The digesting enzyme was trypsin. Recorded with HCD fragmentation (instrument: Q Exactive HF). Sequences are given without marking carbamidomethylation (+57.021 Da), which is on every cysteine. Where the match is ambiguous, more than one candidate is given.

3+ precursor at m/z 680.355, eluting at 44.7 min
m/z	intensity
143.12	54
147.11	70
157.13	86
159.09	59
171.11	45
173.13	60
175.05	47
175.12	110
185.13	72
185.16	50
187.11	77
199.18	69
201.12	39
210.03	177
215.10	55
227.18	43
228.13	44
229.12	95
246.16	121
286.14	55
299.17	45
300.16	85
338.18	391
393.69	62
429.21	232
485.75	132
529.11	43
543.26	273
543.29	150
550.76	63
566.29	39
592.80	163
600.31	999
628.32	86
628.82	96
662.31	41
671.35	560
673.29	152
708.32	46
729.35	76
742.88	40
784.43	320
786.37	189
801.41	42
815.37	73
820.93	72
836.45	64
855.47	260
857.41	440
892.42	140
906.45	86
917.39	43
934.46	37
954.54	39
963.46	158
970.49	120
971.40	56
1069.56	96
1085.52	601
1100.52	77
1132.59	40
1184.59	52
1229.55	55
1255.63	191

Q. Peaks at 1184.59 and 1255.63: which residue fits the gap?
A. The gap equals 71.04 and corresponds to alanine (A), which has a residue mass of 71.04.

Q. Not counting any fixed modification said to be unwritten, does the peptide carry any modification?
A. No, none.

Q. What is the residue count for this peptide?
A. A total of 21 residues.

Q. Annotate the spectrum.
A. 175.12: y1, 246.16: y2, 543.29: y5, 600.31: y6, 671.35: y7, 784.43: y8, 855.47: y9, 954.54: y10, 1069.56: y11, 673.29: b7, 786.37: b8, 393.69: b8++, 857.41: b9, 429.21: b9++, 970.49: b10, 485.75: b10++, 1085.52: b11, 543.26: b11++, 1184.59: b12, 592.80: b12++, 1255.63: b13, 628.32: b13++, 143.12: internal VA-CO, 157.13: internal LA-CO, 171.11: internal VA, 185.13: internal LA, 187.11: internal DV-CO, 201.12: internal DL-CO, 215.10: internal DV, 229.12: internal DL, 286.14: internal DVA, 300.16: internal DLA, 628.82: b13++ iso1

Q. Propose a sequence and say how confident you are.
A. RGSAGEDLAIDVALAGPAEAR
Posterior probability: 0.99

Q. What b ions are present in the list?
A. b7, b8, b9, b10, b11, b12 and b13.

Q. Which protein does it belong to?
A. DUF2817 domain-containing protein (H16_A2094, Q0K9X8), residues 35 to 55.

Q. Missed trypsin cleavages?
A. Missed sites: 1, after R1.

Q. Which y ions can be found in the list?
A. y1, y2, y5, y6, y7, y8, y9, y10 and y11.